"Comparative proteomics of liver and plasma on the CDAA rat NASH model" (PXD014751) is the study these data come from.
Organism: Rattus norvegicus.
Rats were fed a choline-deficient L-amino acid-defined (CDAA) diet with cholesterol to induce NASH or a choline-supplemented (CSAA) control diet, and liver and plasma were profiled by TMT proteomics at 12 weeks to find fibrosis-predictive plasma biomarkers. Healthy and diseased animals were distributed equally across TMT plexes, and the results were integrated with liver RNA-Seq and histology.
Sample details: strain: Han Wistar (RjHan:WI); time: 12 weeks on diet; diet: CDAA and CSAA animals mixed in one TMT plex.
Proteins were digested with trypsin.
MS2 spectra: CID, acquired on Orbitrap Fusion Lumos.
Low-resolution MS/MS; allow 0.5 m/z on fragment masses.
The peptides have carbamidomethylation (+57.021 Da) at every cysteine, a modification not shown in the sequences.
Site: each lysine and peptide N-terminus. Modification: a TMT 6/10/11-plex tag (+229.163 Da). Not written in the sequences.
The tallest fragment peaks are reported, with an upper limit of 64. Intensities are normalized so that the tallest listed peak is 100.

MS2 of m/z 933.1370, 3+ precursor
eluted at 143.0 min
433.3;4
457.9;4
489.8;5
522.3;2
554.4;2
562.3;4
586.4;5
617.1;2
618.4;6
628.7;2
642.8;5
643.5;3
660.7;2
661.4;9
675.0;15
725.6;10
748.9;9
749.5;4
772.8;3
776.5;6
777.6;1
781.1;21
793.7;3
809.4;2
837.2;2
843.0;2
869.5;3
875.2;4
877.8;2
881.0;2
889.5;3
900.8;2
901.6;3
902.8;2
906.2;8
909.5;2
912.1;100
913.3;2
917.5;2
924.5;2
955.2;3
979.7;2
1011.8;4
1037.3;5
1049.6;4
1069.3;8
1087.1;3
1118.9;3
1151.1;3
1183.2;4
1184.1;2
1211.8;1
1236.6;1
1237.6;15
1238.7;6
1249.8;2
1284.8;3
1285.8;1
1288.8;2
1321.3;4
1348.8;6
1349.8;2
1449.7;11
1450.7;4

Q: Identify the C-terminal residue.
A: Residue: lysine (K).

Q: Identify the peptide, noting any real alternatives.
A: M(ox)EKDEQIPDGMCIDVEGK
How sure: confident
Alternatives: none

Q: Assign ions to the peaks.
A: y2 = 433.3, y3 = 562.3, y4 = 661.4, y5 = 776.5, y6 = 889.5, y7 = 1049.6, y9 = 1237.6, y11 = 1449.7, y11^2 = 725.6, b4^2 = 489.8, b6^2 = 618.4, b7 = 1348.8, b7^2 = 675.0, b9^2 = 781.1, b11^2 = 875.2, b12^2 = 955.2, b13^2 = 1011.8, b14^2 = 1069.3, b16^2 = 1183.2, y4-H2O = 643.5, y5+i = 777.6, y9+i = 1238.7, b7+i = 1349.8, y11+i = 1450.7

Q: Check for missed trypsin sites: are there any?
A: It contains 1, located after K3.

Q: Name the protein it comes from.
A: Regucalcin (Rgn, Q03336), residues 196 to 213.